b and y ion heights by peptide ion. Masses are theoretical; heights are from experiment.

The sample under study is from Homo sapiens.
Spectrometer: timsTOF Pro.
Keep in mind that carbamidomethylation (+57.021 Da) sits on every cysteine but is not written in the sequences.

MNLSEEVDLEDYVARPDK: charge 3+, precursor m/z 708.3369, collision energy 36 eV
{343.203, 999} y6²⁺
{359.193, 525} y3
{515.294, 412} y4
{839.402, 731} y14²⁺
{882.918, 906} y15²⁺
{918.387, 93} b8
{963.489, 669} y8
{996.481, 752} y17²⁺
{1092.532, 93} y9
{1275.541, 443} b11
{1320.643, 587} y11

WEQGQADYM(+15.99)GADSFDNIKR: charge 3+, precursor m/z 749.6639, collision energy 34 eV
{635.298, 982} y11²⁺
{716.830, 520} y12²⁺
{774.343, 231} y13²⁺
{792.436, 545} y6
{809.862, 190} y14²⁺
{815.332, 347} b7
{879.468, 768} y7
{902.402, 768} y16²⁺
{966.431, 644} y17²⁺
{994.495, 999} y8
{1030.953, 330} y18²⁺
{1122.554, 413} y10

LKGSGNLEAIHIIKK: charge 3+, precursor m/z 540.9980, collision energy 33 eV
{275.208, 681} y2
{299.208, 605} b3
{319.721, 476} y5²⁺
{388.292, 382} y3
{501.376, 447} y4
{532.845, 264} y9²⁺
{557.304, 347} b6
{560.809, 599} b11²⁺
{589.866, 476} y10²⁺
{617.351, 582} b12²⁺
{618.377, 540} y11²⁺
{638.435, 323} y5
{670.388, 200} b7
{690.404, 435} y13²⁺
{751.519, 429} y6
{754.451, 999} y14²⁺
{799.431, 505} b8
{822.556, 364} y7
{870.468, 529} b9
{951.599, 500} y8
{983.552, 259} b10
{1064.683, 176} y9
{1120.611, 59} b11

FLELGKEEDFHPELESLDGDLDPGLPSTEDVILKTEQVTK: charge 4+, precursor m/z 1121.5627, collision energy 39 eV
{475.287, 717} y4
{673.325, 869} b11²⁺
{786.372, 988} b13²⁺
{833.473, 760} y7
{844.459, 489} y15²⁺
{946.557, 391} y8
{1065.007, 934} b18²⁺
{1092.094, 739} y20²⁺
{1265.087, 825} b22²⁺
{1335.690, 999} y25²⁺

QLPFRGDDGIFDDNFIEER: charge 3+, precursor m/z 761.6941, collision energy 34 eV
{242.150, 230} b2
{304.162, 321} y2
{347.182, 244} y5²⁺
{407.714, 266} b7²⁺
{433.204, 474} y3
{461.717, 503} y7²⁺
{493.738, 101} b9²⁺
{519.230, 180} y8²⁺
{546.288, 439} y4
{550.280, 319} b10²⁺
{592.765, 608} y9²⁺
{642.372, 180} b5
{681.328, 204} b12²⁺
{693.357, 175} y5
{795.863, 309} b14²⁺
{807.400, 163} y6
{814.421, 151} b7
{869.397, 189} b15²⁺
{899.406, 182} y15²⁺
{922.427, 77} y7
{929.448, 160} b8
{972.940, 194} y16²⁺
{986.469, 251} b9
{990.460, 146} b17²⁺
{1021.466, 999} y17²⁺
{1037.453, 249} y8
{1099.553, 187} b10
{1184.522, 172} y9
{1246.621, 105} b11
{1354.627, 117} y11
{1361.648, 163} b12
{1469.654, 22} y12

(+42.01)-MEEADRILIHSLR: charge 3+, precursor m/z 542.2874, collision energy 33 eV
{375.235, 454} y3
{504.327, 637} y8²⁺
{512.294, 321} y4
{597.359, 999} y10²⁺
{625.378, 428} y5
{661.881, 953} y11²⁺
{669.330, 46} b11²⁺
{726.402, 662} y12²⁺
{738.462, 245} y6
{774.309, 357} b6
{851.546, 336} y7
{887.393, 479} b7
{1113.561, 296} b9

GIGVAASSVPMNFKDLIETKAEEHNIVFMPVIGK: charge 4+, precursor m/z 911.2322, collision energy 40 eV
{228.134, 889} b3
{327.203, 706} b4
{398.240, 752} b5
{469.277, 522} b6
{627.855, 779} y11²⁺
{890.517, 513} y8
{906.987, 999} y16²⁺
{1028.051, 798} y18²⁺
{1206.154, 82} y21²⁺
{1512.788, 82} y13

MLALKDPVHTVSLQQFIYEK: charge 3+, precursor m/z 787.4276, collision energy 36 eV
{439.219, 570} y3
{552.303, 659} y4
{553.805, 940} b10²⁺
{603.339, 548} b11²⁺
{672.375, 584} b6
{699.371, 518} y5
{767.427, 725} b14²⁺
{831.456, 570} b15²⁺
{844.954, 599} y14²⁺
{868.496, 348} b8
{902.467, 355} y15²⁺
{904.990, 488} b16²⁺
{955.488, 355} y7
{961.532, 784} b17²⁺
{966.515, 703} y16²⁺
{1058.575, 999} y18²⁺
{1068.572, 762} y8
{1106.603, 725} b10
{1155.604, 303} y9
{1355.721, 178} y11

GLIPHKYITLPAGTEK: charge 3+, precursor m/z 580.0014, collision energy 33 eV
{301.661, 820} y6²⁺
{434.225, 617} y4
{505.262, 577} y5
{602.314, 999} y6
{617.371, 577} b11²⁺
{715.398, 674} y7
{727.904, 788} y13²⁺
{809.467, 146} b7
{816.446, 503} y8
{1220.688, 406} y11

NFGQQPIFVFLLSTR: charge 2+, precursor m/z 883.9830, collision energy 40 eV
{262.119, 560} b2
{319.140, 590} b3
{363.199, 479} y3
{447.199, 696} b4
{476.283, 293} y4
{575.257, 999} b5
{589.367, 308} y5
{672.310, 515} b6
{736.435, 565} y6
{835.504, 383} y7
{932.462, 333} b8
{982.572, 202} y8
{1031.531, 217} b9
{1095.656, 252} y9
{1178.599, 166} b10
{1192.709, 611} y10
{1291.683, 96} b11
{1320.767, 303} y11